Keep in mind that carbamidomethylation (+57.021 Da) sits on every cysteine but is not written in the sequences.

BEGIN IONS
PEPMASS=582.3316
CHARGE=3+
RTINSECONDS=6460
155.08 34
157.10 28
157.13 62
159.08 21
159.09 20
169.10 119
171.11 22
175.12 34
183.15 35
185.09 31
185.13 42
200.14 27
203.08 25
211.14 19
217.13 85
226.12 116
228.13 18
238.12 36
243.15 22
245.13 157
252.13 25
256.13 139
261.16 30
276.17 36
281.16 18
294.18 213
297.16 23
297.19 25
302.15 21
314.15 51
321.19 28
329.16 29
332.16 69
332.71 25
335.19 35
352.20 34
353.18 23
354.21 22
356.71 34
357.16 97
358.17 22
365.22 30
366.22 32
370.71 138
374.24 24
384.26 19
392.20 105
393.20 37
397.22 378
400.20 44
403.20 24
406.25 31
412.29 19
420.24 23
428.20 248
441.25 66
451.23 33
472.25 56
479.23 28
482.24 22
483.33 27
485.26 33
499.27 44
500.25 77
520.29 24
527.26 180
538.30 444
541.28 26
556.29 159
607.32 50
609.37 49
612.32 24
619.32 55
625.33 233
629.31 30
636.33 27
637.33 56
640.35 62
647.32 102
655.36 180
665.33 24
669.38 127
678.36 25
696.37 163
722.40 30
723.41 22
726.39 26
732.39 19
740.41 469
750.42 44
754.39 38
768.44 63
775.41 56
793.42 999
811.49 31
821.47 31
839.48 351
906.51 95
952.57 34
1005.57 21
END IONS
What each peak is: [(294.18, "y2 +FK"), (441.25, "y3 +F"), (538.30, "y4 +P"), (625.33, "y5 +S"), (696.37, "y6 +A"), (793.42, "y7 +P"), (397.22, "y7^2"), (906.51, "y8 +L"), (1005.57, "y9 +V"), (185.13, "b2 +LA"), (669.38, "b7"), (335.19, "b7^2"), (740.41, "b8 +A"), (370.71, "b8^2"), (839.48, "b9 +V"), (420.24, "b9^2"), (952.57, "b10 +L"), (276.17, "y2-H2O"), (520.29, "y4-H2O"), (607.32, "y5-H2O"), (678.36, "y6-H2O"), (775.41, "y7-H2O"), (261.16, "b6-NH3^2"), (722.40, "b8-H2O"), (821.47, "b9-H2O"), (157.13, "a2"), (811.49, "a9"), (155.08, "int. PG"), (157.10, "int. SP-CO"), (169.10, "int. PA"), (171.11, "int. AV"), (183.15, "int. LP-CO"), (185.09, "int. SP"), (200.14, "int. AK"), (203.08, "int. AM"), (211.14, "int. LP"), (217.13, "int. PF-CO"), (226.12, "int. PGA"), (238.12, "int. PAS-H2O"), (245.13, "int. PF"), (256.13, "int. PAS"), (297.19, "int. AKP"), (302.15, "int. MAV"), (314.15, "int. SPF-H2O"), (332.16, "int. SPF"), (354.21, "int. AKPG"), (357.16, "int. PGAM"), (392.20, "int. PFF"), (403.20, "int. ASPF"), (428.20, "int. PGAMA"), (479.23, "int. SPFF"), (500.25, "int. PASPF"), (527.26, "int. PGAMAV"), (647.32, "int. PASPFF")]
Leading candidate: LAKPGAMAVLPASPFFK
Confidence: 99%
Modified residues: none
Monoisotopic mass: 1743.9746 Da
Explained intensity: 78%
Bonds covered: 10 of 16
Taxon: Ruegeria pomeroyi

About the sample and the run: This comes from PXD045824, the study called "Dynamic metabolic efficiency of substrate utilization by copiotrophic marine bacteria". The study's record names Alteromonas macleodii and Ruegeria pomeroyi DSS-3. Sample details: strain: DSS-3; material: cells; medium: acetate. Enzymatic digestion was performed using trypsin. MS instrument: Orbitrap Fusion.